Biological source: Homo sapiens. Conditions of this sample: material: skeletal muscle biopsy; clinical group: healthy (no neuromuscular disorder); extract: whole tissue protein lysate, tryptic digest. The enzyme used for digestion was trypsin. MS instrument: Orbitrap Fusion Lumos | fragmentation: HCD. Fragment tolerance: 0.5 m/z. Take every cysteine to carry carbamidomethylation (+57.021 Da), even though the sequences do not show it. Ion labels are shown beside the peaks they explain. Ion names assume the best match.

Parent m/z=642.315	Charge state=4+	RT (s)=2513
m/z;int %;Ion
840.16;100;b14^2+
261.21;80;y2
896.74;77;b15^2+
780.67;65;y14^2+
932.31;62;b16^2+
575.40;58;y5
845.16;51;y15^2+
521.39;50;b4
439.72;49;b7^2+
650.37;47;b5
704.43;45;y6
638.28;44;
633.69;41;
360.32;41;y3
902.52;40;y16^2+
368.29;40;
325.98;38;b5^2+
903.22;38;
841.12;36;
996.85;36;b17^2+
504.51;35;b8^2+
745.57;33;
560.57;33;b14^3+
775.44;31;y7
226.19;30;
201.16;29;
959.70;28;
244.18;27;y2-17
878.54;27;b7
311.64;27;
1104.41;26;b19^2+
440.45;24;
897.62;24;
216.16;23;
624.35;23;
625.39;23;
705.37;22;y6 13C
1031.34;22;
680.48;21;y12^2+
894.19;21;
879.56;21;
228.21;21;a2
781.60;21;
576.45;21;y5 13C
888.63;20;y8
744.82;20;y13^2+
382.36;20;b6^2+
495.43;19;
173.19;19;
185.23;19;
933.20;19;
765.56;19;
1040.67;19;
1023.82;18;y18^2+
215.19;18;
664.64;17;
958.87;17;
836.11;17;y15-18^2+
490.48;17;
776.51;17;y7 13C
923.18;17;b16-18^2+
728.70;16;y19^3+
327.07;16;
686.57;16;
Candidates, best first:
- (+27.99)-KVQHELDEAEERADIAESQVNK (prob. 55%)
Observed mass: 2565.231 Da